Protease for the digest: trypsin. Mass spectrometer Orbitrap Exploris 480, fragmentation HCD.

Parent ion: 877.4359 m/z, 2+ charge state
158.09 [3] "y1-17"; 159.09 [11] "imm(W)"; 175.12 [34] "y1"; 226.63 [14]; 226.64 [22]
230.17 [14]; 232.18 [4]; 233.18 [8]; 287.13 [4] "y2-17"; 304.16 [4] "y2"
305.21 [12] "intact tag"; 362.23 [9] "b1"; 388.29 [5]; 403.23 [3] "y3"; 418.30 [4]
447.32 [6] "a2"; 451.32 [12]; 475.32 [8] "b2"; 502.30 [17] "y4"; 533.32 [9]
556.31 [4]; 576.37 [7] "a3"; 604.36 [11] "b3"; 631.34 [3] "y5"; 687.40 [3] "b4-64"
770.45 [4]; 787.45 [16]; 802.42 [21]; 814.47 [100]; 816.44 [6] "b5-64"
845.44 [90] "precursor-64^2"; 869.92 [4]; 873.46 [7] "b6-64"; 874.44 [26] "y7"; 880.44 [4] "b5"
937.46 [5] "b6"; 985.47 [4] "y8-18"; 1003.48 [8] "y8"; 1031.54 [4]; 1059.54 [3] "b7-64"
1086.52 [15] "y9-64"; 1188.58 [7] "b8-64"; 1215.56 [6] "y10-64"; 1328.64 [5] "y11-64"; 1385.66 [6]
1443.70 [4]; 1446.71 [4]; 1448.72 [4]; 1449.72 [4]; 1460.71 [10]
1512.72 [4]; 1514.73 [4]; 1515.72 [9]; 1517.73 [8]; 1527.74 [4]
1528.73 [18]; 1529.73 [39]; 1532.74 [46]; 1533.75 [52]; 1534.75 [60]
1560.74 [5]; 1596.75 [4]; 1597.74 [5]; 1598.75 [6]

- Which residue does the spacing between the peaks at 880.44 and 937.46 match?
  gap=57.02; residue=glycine (G); residue mass=57.02

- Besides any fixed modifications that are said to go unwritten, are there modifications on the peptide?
  Yes, namely a TMTpro tag on the N-terminus and oxidation on M4.

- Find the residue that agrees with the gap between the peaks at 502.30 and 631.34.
  The two peaks differ by 129.04; this matches glutamate (E), residue mass 129.04.

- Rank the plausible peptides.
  {"(tmtpro)-GLEM(ox)EGWEVVER": 0.99}

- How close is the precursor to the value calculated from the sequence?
  Error -6.0 ppm vs. calculated m/z 877.4411.

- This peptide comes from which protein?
  DnaJ homolog subfamily C member 11 (Dnajc11, Q5U458), residues 85 to 96.

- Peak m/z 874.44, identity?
  m/z 874.44 = y7; the last 7 residues (GWEVVER), charge 1+.

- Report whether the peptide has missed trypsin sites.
  None were missed.